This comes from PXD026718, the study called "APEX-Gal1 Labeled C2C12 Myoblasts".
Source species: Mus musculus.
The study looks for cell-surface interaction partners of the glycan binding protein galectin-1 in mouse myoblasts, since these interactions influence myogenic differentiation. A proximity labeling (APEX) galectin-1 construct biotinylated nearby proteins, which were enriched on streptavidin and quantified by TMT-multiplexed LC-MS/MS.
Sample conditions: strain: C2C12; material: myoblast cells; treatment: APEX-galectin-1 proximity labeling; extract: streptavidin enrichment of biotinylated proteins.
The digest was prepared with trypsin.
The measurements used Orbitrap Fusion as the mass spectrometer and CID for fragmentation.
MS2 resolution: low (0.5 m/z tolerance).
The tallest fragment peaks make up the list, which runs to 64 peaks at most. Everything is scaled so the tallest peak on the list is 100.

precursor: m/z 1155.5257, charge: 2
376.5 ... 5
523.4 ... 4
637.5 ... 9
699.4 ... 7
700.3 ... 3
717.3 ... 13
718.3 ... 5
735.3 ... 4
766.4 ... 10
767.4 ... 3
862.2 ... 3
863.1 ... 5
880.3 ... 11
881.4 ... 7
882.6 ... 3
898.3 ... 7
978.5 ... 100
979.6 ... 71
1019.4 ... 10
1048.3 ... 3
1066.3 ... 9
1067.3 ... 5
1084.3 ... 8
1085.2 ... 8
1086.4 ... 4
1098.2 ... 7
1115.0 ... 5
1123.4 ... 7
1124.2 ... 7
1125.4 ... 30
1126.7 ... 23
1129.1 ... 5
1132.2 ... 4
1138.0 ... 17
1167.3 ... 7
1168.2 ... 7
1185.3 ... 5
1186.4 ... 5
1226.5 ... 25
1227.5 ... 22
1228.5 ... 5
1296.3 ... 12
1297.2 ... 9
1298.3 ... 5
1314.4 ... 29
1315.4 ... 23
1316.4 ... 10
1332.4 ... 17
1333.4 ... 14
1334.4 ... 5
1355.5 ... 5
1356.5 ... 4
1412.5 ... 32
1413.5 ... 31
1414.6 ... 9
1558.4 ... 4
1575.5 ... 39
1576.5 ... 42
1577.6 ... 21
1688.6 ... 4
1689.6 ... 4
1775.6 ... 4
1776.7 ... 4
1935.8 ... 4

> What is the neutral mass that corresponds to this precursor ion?
Take the m/z, subtract 1.00728, multiply what remains by 2, and you get 2309.037 Da.

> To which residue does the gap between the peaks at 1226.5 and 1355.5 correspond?
The gap is 129.0, which matches glutamate (E), residue mass 129.0.

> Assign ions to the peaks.
y2 +FK[+229.1629]: 523.4
y3 +N: 637.5
y4 +E: 766.4
y6 +PD: 978.5
y7 +F: 1125.4
y8 +T: 1226.5
y9 +E: 1355.5
y10 +G: 1412.5
y11 +Y: 1575.5
y12 +I: 1688.6
y13 +S: 1775.6
y16 2+ +GGM[+15.9949]: 1019.4
y18 2+ +GT: 1098.2
b8: 735.3
b9 +Y: 898.3
b11 +GE: 1084.3
b12 +T: 1185.3
b13 +F: 1332.4
b8-H2O: 717.3
b9-H2O: 880.3
b11-H2O: 1066.3
b12-H2O: 1167.3
b13-H2O: 1314.4
b8-H2O isotope: 718.3
y4 isotope: 767.4
y6 isotope: 979.6
b11-H2O isotope: 1067.3
b12-H2O isotope: 1168.2
y8 isotope: 1227.5
b13-H2O isotope: 1315.4
b13 isotope: 1333.4
y9 isotope: 1356.5
y10 isotope: 1413.5
y11 isotope: 1576.5
y12 isotope: 1689.6
y13 isotope: 1776.7

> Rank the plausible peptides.
DGTGGM[+15.9949]SIYGETFPDENFK[+229.1629] (confident)

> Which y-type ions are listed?
y2, y3, y4, y6, y7, y8, y9, y10, y11, y12, y13, y16 and y18.